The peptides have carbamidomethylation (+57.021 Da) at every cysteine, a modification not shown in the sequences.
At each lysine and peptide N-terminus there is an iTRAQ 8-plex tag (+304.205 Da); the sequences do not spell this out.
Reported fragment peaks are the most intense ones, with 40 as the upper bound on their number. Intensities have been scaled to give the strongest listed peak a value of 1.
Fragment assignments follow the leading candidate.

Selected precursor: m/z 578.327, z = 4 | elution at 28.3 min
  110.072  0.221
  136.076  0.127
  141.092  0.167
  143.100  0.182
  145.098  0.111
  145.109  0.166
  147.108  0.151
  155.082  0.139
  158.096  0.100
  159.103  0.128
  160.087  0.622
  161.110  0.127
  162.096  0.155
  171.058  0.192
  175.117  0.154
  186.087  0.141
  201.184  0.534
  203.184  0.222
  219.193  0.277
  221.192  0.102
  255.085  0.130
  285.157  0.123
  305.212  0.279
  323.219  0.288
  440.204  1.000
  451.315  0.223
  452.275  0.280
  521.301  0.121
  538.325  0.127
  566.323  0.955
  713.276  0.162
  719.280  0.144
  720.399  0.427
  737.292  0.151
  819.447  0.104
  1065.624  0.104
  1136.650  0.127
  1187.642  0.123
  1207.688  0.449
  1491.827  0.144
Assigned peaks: 175.12 y1, 305.21 intact tag, 452.28 b1, 538.33 a2, 566.32 b2, 720.40 b4, 819.45 b5, 1065.62 y6, 1136.65 y7, 1207.69 y8, 1491.83 y11
Peptide matches:
#1 FNPGVGQVAATDEIKR, probability 99%
Modified residues: only the fixed ones | Molecular formula: C88[13C]14H168N28[15N]2O30 | Theoretical neutral mass: 2309.2953 Da | Share of listed intensity explained: 33% | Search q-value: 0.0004 | Residues the ladder does not order: P3-G4, G6-V8, T11-K15

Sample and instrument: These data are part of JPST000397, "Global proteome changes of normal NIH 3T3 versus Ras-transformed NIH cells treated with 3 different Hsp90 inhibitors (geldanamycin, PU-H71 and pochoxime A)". The sample under study is from Mus musculus. Experimental condition: material: cultured fibroblast cells; time: 24 h treatment; medium: DMEM with 10% fetal bovine serum; mixed in run: normal NIH-3T3 and Ras-transformed NIH-3T3 cells treated with vehicle (DMSO), geldanamycin, PU-H71 or pochoxime A. Protease for the digest: trypsin. The mass spectrometer was TripleTOF 5600.